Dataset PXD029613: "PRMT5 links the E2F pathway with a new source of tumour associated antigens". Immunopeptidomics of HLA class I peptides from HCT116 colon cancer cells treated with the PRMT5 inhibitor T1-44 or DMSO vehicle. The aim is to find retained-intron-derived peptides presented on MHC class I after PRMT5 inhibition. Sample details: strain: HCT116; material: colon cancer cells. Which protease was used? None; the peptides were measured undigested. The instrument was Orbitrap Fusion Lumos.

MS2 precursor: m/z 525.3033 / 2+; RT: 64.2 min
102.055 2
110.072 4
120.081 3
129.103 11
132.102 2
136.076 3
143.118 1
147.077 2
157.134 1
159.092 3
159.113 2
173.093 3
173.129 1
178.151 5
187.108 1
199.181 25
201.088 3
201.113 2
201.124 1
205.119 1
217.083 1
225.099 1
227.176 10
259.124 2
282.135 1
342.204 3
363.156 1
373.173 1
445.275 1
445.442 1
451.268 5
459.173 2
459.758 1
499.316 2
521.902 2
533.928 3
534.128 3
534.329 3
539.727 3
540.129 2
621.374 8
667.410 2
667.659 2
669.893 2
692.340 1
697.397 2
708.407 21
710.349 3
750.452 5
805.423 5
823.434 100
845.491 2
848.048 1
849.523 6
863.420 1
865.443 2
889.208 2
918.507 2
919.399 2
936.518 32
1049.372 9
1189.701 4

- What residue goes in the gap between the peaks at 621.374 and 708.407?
  The gap equals 87.033 and corresponds to serine (S), which has a residue mass of 87.032.

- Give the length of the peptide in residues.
  Peptide length = 9 residues.

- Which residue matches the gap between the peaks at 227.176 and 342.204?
  Gap 115.028: aspartate (D), residue mass 115.027.

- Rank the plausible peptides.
  ILDSGIYRI 0.99

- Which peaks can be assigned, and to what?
  823.434 -> y7; 936.518 -> y8; 199.181 -> a2; 708.407 -> y6; 227.176 -> b2; 621.374 -> y5; 451.268 -> y3; 805.423 -> y7-18; 136.076 -> immonium Y; 342.204 -> b3; 918.507 -> b8; 132.102 -> y1; 459.758 -> b8^2; 373.173 -> int. LDSG

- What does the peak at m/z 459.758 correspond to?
  m/z 459.758 represents b8^2, namely the first 8 residues (ILDSGIYR), charge 2+.

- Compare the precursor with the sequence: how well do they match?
  The error is +0.3 ppm relative to the theoretical m/z of 525.3031.